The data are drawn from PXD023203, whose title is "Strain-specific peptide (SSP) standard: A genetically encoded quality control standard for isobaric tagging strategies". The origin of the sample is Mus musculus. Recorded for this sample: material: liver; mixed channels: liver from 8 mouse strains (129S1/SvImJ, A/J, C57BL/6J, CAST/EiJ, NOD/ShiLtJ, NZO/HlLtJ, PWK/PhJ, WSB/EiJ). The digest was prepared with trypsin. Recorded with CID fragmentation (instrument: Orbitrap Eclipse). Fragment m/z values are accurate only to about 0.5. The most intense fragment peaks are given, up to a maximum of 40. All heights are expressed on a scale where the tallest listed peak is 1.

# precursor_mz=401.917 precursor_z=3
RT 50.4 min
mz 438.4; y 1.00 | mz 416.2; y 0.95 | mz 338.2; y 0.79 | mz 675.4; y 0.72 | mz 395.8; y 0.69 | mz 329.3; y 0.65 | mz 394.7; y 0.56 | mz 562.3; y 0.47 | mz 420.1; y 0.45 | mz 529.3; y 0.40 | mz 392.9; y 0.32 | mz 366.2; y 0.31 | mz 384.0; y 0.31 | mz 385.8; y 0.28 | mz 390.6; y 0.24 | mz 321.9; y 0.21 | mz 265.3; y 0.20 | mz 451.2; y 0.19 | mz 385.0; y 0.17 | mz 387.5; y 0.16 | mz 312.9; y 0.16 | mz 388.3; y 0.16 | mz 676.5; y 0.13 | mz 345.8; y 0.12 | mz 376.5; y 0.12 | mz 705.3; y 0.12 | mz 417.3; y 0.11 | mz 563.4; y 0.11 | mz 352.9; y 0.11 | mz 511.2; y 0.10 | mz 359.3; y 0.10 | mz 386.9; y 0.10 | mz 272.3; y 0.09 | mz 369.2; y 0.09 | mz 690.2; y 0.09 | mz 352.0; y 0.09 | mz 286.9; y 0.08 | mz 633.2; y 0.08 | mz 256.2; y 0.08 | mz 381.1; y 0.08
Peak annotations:
256.2 y5-H2O²⁺
265.3 y5²⁺
272.3 y2
321.9 y6²⁺
329.3 y3
338.2 b4²⁺
385.8 b5-H2O²⁺
394.7 b5²⁺
416.2 y4
417.3 y4+i
438.4 b6²⁺
529.3 y5
562.3 b3
563.4 b3+i
675.4 b4
676.5 b4+i
Shortlist: {"(tmtpro)-GTVLLSGPR": "99%"}
Chemical formula: C47[13C]7H95N13[15N]2O15
Protein: Large ribosomal subunit protein eL18 (Rpl18, P35980)
Protein positions: 135-143